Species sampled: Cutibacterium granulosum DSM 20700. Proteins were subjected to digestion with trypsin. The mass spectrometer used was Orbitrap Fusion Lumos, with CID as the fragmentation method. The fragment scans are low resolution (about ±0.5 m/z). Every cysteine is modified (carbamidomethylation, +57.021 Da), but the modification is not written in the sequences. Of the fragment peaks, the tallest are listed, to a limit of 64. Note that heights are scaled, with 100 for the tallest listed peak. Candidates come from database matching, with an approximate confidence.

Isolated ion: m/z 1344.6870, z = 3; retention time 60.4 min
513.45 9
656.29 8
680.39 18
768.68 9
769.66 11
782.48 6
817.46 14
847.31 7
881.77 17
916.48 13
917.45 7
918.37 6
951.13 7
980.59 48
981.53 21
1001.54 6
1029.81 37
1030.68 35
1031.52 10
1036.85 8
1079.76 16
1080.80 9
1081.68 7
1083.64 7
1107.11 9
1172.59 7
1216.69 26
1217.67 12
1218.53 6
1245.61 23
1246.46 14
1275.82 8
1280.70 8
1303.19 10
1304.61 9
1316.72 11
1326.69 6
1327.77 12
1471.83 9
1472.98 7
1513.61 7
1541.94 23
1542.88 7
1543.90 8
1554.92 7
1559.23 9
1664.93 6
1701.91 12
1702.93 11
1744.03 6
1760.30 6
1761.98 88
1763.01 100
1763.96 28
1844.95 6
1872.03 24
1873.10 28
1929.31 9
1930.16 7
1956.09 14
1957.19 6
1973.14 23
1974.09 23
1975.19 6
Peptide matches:
1) IRQDNAAFLSQNITEAVTPTVPEGYVHVYHQYTIR at M+1 | tentative
2) IRQDN[+0.9840]AAFLSQNITEAVTPTVPEGYVHVYHQYTIR | speculative
Labelled peaks (top candidate):
513.45 9 b4
656.29 8 unknown
680.39 18 y5 or b6-H2O
768.68 9 y12++
769.66 11 unknown
782.48 6 unknown
817.46 14 y6
847.31 7 unknown
881.77 17 y14++
916.48 13 b8
917.45 7 b8 isotope
918.37 6 unknown
951.13 7 unknown
980.59 48 y7
981.53 21 y7 isotope
1001.54 6 unknown
1029.81 37 y17++
1030.68 35 unknown
1031.52 10 unknown
1036.85 8 unknown
1079.76 16 y8
1080.80 9 unknown
1081.68 7 unknown
1083.64 7 unknown
1107.11 9 unknown
1172.59 7 unknown
1216.69 26 y9
1217.67 12 y9 isotope
1218.53 6 unknown
1245.61 23 unknown
1246.46 14 unknown
1275.82 8 unknown
1280.70 8 y22++
1303.19 10 unknown
1304.61 9 unknown
1316.72 11 unknown
1326.69 6 unknown
1327.77 12 unknown
1471.83 9 b13
1472.98 7 b13 isotope
1513.61 7 unknown
1541.94 23 unknown
1542.88 7 unknown
1543.90 8 unknown
1554.92 7 b14-H2O
1559.23 9 unknown
1664.93 6 y13
1701.91 12 b15
1702.93 11 unknown
1744.03 6 y14-H2O
1760.30 6 y31++
1761.98 88 y14
1763.01 100 y14 isotope
1763.96 28 unknown
1844.95 6 unknown
1872.03 24 b17
1873.10 28 b17 isotope
1929.31 9 b34++
1930.16 7 unknown
1956.09 14 b18-NH3
1957.19 6 b18-NH3 isotope
1973.14 23 b18
1974.09 23 b18 isotope
1975.19 6 unknown